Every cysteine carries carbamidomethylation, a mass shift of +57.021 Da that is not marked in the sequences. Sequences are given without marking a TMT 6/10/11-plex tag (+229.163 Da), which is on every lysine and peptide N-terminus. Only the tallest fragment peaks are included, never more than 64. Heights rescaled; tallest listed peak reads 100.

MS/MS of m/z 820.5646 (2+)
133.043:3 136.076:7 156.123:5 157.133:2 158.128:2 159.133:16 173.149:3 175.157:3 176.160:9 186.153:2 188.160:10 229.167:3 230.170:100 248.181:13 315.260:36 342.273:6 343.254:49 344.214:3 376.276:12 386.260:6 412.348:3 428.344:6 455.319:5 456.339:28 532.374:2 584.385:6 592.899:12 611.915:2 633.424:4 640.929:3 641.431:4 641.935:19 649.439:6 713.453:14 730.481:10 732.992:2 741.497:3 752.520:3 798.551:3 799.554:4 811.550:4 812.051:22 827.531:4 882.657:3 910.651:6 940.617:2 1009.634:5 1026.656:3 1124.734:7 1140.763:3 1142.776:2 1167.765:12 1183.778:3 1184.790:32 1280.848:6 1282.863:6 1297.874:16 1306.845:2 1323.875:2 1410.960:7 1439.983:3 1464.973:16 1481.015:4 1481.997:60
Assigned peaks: {"376.276": "y1", "532.374": "y2", "633.424": "y3", "730.481": "y4", "1184.790": "y6", "592.899": "y6^2+", "1297.874": "y7", "649.439": "y7^2+", "343.254": "b1", "456.339": "b2", "910.651": "b4", "713.453": "y4-17", "1167.765": "y6-17", "584.385": "y6-17^2+", "1280.848": "y7-17", "640.929": "y7-17^2+", "315.260": "a1", "428.344": "a2", "882.657": "a4", "812.051": "precursor-17^2+", "455.319": "internal-PK", "230.170": "whole tag", "641.431": "y7-17^2+ isotope"}
Best hit: ILPKPTRK
Estimated probability: 0.99
Lower-ranked matches: none found
Error: +1.8 ppm; Explained intensity: 60%; Bonds covered: 6 of 7; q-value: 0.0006; Organism: Mus musculus; Order taken from the database: P3-K4

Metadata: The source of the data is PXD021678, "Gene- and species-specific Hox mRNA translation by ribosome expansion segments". organism=Mus musculus. 4xS1m aptamer RNA affinity pulldown from cryomilled lysates, RNase A elution, reduction/alkylation, trypsin digestion, C18 desalting, TMT 6plex labelling; nano-UPLC C18 180 min gradient, Orbitrap Elite data-dependent top-15 HCD. The sample: strain: C3H/10T1/2; material: cell lysate; extract: 4xS1m aptamer RNA pulldown, RNase A eluate. The peptides come from proteins digested with trypsin. How were the spectra acquired? On LTQ Orbitrap Elite, using HCD.